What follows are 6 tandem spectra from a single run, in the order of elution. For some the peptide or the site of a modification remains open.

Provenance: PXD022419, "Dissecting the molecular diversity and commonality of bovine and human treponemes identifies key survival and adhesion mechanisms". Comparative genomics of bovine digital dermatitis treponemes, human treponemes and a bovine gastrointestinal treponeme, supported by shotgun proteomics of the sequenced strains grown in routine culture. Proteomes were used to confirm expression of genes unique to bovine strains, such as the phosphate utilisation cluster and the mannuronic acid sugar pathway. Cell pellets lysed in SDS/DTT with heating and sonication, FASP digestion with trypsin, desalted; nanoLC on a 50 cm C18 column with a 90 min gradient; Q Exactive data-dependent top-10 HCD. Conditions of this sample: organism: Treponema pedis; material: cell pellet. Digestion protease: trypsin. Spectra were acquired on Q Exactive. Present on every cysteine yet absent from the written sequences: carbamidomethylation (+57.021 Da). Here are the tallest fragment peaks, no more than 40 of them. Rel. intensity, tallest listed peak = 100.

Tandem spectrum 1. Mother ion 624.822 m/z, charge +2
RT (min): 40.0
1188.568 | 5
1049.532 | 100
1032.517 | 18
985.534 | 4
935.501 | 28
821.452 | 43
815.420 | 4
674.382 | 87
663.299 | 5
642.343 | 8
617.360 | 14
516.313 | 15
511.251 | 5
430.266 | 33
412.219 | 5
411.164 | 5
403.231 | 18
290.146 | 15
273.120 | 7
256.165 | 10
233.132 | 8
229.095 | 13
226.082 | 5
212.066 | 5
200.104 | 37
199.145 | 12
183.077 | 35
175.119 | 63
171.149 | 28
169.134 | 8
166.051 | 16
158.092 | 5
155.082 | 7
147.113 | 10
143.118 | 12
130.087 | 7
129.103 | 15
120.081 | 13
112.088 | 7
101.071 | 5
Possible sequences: {"AQNNFGTLIDR": 0.99}
Explained peaks: {"imm. Q": 101.07, "imm. R-NH3": 112.09, "imm. F": 120.08, "y1-NH3": 158.09, "y1": 175.12, "b2-NH3": 183.08, "b2": 200.10, "NN internal": 229.10, "y2-NH3": 273.12, "y2": 290.15, "y3": 403.23, "b4-NH3": 411.16, "y4": 516.31, "y5": 617.36, "y6": 674.38, "y7": 821.45, "y8": 935.50, "y9-NH3": 1032.52, "y9": 1049.53}

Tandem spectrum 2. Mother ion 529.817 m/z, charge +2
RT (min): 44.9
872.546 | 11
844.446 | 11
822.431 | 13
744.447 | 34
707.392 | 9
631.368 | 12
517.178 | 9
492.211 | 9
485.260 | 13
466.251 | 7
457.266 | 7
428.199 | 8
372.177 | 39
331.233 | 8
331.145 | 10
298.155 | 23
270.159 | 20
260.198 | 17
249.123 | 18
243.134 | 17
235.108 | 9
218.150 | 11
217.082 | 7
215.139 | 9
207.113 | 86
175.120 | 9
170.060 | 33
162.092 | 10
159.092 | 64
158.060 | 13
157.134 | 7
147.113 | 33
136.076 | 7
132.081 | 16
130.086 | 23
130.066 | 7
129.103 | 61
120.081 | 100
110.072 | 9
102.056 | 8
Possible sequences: {"WKIEEIIK": 0.70, "WKIEELIK": 0.25}
Explained peaks (best match): {"imm. E": 102.06, "y1-H2O": 129.10, "y1-NH3": 130.09, "y1": 147.11, "imm. W": 159.09, "y2": 260.20, "b2-NH3": 298.16, "IEE internal": 372.18, "IEEI internal": 485.26, "y5": 631.37, "y6": 744.45, "y7": 872.55}

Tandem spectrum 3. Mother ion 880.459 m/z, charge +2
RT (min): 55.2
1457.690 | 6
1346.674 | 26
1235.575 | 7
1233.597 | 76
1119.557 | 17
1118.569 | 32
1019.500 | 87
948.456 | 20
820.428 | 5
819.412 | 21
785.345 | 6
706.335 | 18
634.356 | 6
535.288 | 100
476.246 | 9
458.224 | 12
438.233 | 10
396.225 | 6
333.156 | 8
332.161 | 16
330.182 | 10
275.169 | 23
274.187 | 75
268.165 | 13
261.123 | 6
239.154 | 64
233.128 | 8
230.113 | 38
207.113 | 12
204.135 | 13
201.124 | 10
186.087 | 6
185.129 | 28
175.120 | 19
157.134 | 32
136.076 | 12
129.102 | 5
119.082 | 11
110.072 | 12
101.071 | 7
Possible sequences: {"ALTQLDVAELTESDVR": 0.99}
Explained peaks: {"imm. Q": 101.07, "a2": 157.13, "y1": 175.12, "b2": 185.13, "TQ internal": 230.11, "b3-H2O": 268.17, "y2": 274.19, "b4-H2O": 396.23, "TQLD internal": 458.22, "y4": 476.25, "y6": 706.34, "y7": 819.41, "y8": 948.46, "y9": 1019.50, "y10": 1118.57, "y11": 1233.60, "y12": 1346.67}
Likely also present: LSFEEGVDSYVPYAGK, 2+, precursor 880.92. Ions: b2 201.12, y2 204.14, y3 275.17, y4 438.23, y5 535.29, y6 634.36

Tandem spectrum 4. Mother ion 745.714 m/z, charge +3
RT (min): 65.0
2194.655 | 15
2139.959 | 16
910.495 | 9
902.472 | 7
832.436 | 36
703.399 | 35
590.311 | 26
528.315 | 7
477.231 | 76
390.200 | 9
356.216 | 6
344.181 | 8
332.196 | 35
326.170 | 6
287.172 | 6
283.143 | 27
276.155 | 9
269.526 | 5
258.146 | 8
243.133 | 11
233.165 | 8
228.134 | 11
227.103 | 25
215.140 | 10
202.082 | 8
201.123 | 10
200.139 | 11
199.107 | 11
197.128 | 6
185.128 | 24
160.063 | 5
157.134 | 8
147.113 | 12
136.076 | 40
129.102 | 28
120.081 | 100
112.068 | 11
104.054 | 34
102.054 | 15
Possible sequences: {"IAFLTEPESGMNLELISNEK": 0.90}
Explained peaks: {"imm. E": 102.05, "imm. M": 104.05, "imm. F": 120.08, "y1-H2O": 129.10, "y1": 147.11, "a2": 157.13, "b2": 185.13, "LT-H2O internal": 197.13, "EP-CO internal": 199.11, "NL-CO internal": 200.14, "IS internal": 201.12, "SN internal": 202.08, "LT internal": 215.14, "EP internal": 227.10, "NL internal": 228.13, "LE internal": 243.13, "y2-H2O": 258.15, "y2": 276.16, "LTE-H2O internal": 326.17, "b3": 332.20, "LTE internal": 344.18, "LEL internal": 356.22, "y3": 390.20, "y4": 477.23, "b5-H2O": 528.32, "y5": 590.31, "y6": 703.40, "y7": 832.44}

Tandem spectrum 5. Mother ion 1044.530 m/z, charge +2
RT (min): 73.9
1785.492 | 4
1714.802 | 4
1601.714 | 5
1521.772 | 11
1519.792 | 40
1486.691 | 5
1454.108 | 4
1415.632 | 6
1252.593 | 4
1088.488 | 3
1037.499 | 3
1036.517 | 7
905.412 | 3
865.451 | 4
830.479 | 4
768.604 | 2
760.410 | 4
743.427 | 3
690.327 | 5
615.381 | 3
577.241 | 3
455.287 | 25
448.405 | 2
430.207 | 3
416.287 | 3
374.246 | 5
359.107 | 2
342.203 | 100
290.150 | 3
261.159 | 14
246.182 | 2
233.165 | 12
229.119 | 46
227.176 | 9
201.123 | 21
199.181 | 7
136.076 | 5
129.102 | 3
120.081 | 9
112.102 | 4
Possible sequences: {"FLLLDAYSEGNPMITTFR": 0.90}
Explained peaks: {"imm. F": 120.08, "imm. Y": 136.08, "a2": 233.17, "b2": 261.16, "b3": 374.25, "y7": 865.45, "y9": 1036.52, "y11": 1252.59, "y13": 1486.69, "y14": 1601.71, "y15": 1714.80}
Likely also present: DIIIIPGYGMALSQAQGLVK, 2+, precursor 1044.08. Ions: b2 229.12, y2 246.18, b3 342.20, y4 416.29, b4 455.29, y6 615.38, y15 1519.79

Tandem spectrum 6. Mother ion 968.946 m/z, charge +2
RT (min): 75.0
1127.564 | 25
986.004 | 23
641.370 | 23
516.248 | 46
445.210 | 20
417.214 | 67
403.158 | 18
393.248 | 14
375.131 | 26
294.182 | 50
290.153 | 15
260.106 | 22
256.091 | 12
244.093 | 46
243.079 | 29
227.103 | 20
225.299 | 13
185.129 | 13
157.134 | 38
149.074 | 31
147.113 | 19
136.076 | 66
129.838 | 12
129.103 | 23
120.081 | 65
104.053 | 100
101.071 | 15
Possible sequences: {"MQDASFMAELGDFTVFK": 0.90}
Explained peaks: {"imm. Q": 101.07, "imm. M": 104.05, "imm. F": 120.08, "y1-H2O": 129.10, "y1": 147.11, "b2-NH3": 243.08, "QD internal": 244.09, "b2": 260.11, "y2": 294.18, "b3": 375.13, "y3": 393.25, "MAEL internal": 445.21, "y5": 641.37}